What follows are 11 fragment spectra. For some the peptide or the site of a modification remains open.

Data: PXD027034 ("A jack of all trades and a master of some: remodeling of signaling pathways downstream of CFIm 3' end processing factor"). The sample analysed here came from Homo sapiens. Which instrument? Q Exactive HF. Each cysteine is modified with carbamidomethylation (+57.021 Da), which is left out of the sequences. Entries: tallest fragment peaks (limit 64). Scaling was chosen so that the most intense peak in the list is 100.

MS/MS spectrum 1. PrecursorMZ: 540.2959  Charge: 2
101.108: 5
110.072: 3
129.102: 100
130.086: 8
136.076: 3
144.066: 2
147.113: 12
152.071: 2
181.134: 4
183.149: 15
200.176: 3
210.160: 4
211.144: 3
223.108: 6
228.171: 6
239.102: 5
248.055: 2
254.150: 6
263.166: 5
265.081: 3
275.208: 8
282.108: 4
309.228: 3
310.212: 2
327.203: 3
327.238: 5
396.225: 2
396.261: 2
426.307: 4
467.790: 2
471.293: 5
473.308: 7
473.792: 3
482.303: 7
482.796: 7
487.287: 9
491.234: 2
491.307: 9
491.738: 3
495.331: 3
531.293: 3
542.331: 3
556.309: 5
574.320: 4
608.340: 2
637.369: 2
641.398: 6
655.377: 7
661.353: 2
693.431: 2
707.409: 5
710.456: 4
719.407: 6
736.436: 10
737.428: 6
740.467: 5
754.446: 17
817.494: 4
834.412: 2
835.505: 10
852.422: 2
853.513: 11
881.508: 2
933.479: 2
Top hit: no peptide assigned
Measured neutral mass: 1078.577 Da

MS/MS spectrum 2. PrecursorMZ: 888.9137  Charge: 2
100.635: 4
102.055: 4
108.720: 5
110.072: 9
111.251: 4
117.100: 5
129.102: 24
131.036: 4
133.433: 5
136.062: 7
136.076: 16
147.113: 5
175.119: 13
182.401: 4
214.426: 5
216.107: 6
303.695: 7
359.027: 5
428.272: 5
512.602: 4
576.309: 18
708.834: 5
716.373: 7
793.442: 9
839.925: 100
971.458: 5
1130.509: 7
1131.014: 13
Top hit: unknown
Measured neutral mass: 1775.813 Da

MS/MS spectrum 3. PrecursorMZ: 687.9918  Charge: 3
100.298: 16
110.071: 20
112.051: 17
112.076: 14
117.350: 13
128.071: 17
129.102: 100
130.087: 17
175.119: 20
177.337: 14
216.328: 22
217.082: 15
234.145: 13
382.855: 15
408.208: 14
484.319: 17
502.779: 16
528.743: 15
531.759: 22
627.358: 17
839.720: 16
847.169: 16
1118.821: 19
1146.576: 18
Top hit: unidentified
Measured neutral mass: 2060.954 Da

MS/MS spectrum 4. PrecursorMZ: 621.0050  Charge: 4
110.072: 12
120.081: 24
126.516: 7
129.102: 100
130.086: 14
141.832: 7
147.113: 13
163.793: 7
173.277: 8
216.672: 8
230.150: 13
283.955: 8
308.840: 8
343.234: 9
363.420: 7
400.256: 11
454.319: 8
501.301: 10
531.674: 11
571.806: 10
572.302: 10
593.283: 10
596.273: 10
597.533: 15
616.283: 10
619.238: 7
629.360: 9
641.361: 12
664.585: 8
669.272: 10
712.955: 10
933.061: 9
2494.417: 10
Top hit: none found
Measured neutral mass: 2479.991 Da

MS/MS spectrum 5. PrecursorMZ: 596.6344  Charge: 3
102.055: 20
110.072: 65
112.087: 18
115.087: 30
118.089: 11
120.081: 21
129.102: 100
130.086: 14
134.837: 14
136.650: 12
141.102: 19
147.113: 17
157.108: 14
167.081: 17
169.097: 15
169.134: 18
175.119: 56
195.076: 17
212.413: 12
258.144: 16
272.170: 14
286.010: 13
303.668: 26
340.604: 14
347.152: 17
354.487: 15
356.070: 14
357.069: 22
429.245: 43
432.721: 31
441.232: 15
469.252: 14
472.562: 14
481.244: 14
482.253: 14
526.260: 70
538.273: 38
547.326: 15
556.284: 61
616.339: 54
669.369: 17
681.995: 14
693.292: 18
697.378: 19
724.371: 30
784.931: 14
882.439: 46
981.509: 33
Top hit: not identified
Measured neutral mass: 1786.881 Da

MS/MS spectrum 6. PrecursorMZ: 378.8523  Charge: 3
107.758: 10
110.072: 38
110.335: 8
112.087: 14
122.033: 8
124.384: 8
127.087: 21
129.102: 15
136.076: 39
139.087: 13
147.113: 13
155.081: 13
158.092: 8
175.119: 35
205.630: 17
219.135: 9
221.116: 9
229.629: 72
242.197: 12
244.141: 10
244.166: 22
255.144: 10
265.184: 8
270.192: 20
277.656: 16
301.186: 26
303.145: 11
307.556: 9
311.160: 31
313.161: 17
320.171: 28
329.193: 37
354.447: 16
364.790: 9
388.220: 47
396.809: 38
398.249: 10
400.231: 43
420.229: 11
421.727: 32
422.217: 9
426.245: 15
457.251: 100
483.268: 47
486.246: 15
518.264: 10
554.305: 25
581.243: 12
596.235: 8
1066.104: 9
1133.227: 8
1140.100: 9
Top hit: SRS(ph)LGPGAGPR
Match confidence: 90%
Also possible: S(ph)RSLGPGAGPR - 10%
Localization is not certain.
Mods: phosphorylation on S3; Formula: C43H76N17O17P; Cleavages seen: 6 of 10; Measured neutral mass: 1133.535 Da
Fragment assignments under the best match: 457.25 is y5 | 483.27 is b5-H3PO4 | 400.23 is y4 | 329.19 is y3 | 175.12 is y1 | 554.31 is y6 | 313.16 is b3-H3PO4 | 277.66 is y6 2+ | 426.25 is b4-H3PO4 | 112.09 is R-NH3 immonium | 581.24 is b5 | 244.14 is b2 | 255.14 is y2-NH3 | 158.09 is y1-NH3

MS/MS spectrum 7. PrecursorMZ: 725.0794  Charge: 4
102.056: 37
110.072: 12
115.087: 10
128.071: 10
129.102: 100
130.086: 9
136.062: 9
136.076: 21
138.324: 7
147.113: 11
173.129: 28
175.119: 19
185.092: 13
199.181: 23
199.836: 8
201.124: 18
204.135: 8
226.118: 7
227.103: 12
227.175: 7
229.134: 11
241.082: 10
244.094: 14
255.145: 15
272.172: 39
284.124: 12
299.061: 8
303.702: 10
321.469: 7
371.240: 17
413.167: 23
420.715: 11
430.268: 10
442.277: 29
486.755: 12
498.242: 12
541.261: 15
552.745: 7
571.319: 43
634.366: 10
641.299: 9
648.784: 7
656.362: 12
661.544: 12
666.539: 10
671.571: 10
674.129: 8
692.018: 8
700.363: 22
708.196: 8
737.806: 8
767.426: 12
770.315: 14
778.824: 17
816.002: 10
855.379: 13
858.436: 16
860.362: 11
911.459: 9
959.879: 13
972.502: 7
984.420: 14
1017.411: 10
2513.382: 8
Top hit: no peptide assigned
Measured neutral mass: 2896.288 Da

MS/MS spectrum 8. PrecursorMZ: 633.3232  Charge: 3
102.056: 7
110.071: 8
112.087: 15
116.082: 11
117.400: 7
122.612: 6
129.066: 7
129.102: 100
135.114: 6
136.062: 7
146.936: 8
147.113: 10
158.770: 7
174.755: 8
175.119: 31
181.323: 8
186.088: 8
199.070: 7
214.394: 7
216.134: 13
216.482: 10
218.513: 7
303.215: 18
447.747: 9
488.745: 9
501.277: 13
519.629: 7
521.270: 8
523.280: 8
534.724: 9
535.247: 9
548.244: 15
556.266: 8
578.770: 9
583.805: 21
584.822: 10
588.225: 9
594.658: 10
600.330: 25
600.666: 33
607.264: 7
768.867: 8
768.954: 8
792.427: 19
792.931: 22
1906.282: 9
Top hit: no reliable match
Measured neutral mass: 1896.948 Da

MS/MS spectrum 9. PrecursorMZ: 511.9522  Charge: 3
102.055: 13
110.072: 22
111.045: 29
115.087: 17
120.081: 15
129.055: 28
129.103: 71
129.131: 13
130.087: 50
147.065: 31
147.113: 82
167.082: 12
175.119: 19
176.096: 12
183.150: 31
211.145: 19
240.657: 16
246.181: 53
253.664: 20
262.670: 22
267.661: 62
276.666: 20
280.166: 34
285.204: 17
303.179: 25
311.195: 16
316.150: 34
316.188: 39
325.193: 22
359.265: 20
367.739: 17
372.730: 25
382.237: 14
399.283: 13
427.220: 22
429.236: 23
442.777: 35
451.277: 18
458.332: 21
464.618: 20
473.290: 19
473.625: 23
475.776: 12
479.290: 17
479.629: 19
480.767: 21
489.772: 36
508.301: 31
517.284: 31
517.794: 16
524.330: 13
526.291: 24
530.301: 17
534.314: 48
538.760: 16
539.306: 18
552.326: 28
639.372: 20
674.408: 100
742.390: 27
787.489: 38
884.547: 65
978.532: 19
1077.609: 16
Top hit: RKPS(ph)TPLSEVIVK
Match confidence: 65%
Also possible: RKPST(ph)PLSEVIVK - 35%
Localization is not certain.
Measured neutral mass: 1532.835 Da
Fragment assignments under the best match: 674.41 is y6 | 147.11 is y1 | 129.10 is y1-H2O | 884.55 is y8 | 246.18 is y2 | 130.09 is y1-NH3 | 787.49 is y7 | 489.77 is b9-H3PO4 2+ | 442.78 is y8 2+ | 316.15 is internal SEV | 552.33 is b5-H3PO4 | 526.29 is internal PLSEV | 429.24 is internal LSEV | 325.19 is b6-H3PO4 2+ | 427.22 is internal PLSE | 458.33 is y4 | 639.37 is internal PLSEVI | 276.67 is b5-H3PO4 2+ | 359.27 is y3 | 479.63 is p-H3PO4 3+ M+1 | 978.53 is b9-H3PO4 | 539.31 is b10-H3PO4 2+ | 451.28 is b4-H3PO4 | 285.20 is b2 | 479.29 is p-H3PO4 3+ | 1077.61 is b10-H3PO4 | 538.76 is b9 2+ | 102.06 is E immonium

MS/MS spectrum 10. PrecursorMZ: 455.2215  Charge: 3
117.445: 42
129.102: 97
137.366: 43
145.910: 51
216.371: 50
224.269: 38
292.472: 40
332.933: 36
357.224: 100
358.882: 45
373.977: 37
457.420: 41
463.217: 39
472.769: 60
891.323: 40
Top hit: no reliable match
Measured neutral mass: 1362.643 Da

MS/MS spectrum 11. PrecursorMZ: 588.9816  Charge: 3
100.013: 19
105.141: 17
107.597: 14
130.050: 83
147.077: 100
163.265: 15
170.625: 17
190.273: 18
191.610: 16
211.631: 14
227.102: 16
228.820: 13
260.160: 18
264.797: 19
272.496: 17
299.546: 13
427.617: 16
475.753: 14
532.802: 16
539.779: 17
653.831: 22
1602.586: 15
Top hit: unidentified
Measured neutral mass: 1763.923 Da